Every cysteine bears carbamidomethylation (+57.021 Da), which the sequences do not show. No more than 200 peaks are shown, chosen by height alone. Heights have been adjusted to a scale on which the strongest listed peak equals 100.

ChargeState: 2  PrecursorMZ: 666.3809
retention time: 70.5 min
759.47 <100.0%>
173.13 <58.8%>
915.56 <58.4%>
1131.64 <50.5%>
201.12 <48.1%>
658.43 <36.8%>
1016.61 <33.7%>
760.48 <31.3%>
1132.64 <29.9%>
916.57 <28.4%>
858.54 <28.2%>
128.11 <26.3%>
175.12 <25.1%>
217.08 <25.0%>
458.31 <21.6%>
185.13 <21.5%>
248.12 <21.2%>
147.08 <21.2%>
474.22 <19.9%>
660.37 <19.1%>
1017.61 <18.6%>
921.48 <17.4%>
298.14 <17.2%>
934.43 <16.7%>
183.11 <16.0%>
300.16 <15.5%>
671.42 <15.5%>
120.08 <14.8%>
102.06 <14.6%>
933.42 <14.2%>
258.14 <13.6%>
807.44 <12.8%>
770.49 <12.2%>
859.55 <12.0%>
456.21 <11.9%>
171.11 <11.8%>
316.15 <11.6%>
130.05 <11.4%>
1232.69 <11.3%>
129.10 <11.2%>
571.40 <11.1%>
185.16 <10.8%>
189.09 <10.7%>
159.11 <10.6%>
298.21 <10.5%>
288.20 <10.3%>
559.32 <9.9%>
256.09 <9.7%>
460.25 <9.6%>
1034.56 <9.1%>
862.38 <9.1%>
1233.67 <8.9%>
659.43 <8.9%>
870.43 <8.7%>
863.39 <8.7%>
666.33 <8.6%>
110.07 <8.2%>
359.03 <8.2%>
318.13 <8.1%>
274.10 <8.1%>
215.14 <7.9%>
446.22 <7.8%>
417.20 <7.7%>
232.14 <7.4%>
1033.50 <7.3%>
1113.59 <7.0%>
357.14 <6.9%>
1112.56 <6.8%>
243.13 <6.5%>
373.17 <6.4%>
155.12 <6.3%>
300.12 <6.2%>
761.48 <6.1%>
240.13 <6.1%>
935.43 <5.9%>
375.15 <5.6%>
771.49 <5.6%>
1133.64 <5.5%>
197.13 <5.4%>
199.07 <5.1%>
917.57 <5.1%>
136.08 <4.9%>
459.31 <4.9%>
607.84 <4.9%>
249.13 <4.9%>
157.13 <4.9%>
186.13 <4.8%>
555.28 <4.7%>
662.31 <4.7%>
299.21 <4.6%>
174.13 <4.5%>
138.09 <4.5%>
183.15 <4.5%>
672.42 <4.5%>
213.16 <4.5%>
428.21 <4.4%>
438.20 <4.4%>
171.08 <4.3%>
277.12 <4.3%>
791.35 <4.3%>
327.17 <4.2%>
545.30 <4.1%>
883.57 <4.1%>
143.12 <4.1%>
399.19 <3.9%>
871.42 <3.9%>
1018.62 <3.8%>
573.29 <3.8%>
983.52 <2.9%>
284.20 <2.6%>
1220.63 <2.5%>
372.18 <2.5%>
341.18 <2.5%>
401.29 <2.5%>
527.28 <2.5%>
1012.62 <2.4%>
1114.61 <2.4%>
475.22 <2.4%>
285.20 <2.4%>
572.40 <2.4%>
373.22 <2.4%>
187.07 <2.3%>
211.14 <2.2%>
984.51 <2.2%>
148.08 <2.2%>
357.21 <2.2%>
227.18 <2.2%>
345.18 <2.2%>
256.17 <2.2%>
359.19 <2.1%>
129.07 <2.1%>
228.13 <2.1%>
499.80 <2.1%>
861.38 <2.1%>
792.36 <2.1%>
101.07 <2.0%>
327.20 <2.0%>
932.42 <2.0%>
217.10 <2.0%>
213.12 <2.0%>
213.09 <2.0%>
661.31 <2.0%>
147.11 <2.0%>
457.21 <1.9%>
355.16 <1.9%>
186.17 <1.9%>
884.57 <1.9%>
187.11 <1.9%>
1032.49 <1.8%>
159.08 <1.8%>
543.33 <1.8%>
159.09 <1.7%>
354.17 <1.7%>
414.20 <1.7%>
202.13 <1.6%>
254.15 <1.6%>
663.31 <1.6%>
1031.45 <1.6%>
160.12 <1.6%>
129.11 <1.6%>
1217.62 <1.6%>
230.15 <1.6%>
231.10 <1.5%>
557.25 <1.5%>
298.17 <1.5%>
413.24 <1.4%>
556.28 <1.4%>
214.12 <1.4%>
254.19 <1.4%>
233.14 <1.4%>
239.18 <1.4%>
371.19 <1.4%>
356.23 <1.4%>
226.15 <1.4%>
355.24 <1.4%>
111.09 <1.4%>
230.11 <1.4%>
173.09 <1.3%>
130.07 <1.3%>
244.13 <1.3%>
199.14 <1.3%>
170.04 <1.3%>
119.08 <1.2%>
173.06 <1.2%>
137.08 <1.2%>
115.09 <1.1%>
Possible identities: {"VTDTGVTSLGLIR": "99%"}
Molecular formula: C57H102N16O20 | Mass error: +1.2 ppm | Explained intensity: 57% | Bond coverage: 12 of 12 | From protein: Outer membrane protein assembly factor BamE domain-containing protein (Pden_1894, A1B395) | Protein positions: 122-134
Peak identities:
y(7)	759.47
a(2)	173.13
y(9)	915.56
y(11)	1131.64
b(2)	201.12
y(6)	658.43
y(10)	1016.61
y(7) M+1	760.48
y(11) M+1	1132.64
y(9) M+1	916.57
y(8)	858.54
y(1)	175.12
internal TD	217.08
y(4)	458.31
b(5)	474.22
y(10) M+1	1017.61
b(3)-18	298.14
b(2)-18	183.11
internal TGV	258.14
y(8) M+1	859.55
b(5)-18	456.21
b(3)	316.15
y(12)	1232.69
y(5)	571.40
internal TS	189.09
y(2)	288.20
internal DTG-18	256.09
y(6) M+1	659.43
internal TDT	318.13
internal DTG	274.10
a(5)	446.22
b(4)	417.20
internal DTGV	373.17
internal TDT-18	300.12
y(7) M+2	761.48
internal TGV-18	240.13
internal TDTG	375.15
y(11) M+2	1133.64
internal TD-18	199.07
y(9) M+2	917.57
y(4) M+1	459.31
y(12)-18^2+	607.84
b(6)-18	555.28
a(2) M+1	174.13
internal TS-18	171.08
b(4)-18	399.19
y(10) M+2	1018.62
b(6)	573.29
internal LGL	284.20
y(3)	401.29
y(11)-17	1114.61
b(5) M+1	475.22
y(5) M+1	572.40
internal LI	227.18
internal GVTS	345.18
internal TGVT	359.19
y(10)-18^2+	499.80
b(5)-18 M+1	457.21
internal TG	159.08
b(2) M+1	202.13
b(6)-18 M+1	556.28
Looks chimeric with: LGELNFTVSPTR/2 at m/z 667.36, with b(2) 171.11, b(3) 300.16, y(3) 373.22, b(4) 413.24, y(4) 460.25, b(5) 527.28, y(5) 559.32, y(6) 660.37, y(7) 807.44, y(8) 921.48, y(11) 1220.63

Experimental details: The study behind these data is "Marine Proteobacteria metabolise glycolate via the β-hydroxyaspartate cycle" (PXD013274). The sample comes from Paracoccus denitrificans PD1222. The study asks how marine Proteobacteria assimilate glyoxylate derived from glycolate, and proposes the β-hydroxyaspartate cycle. The proteome of Paracoccus denitrificans grown on glycolate was compared with growth on succinate, with four replicate cultures per carbon source. Cleaved with trypsin. MS instrument: Q Exactive.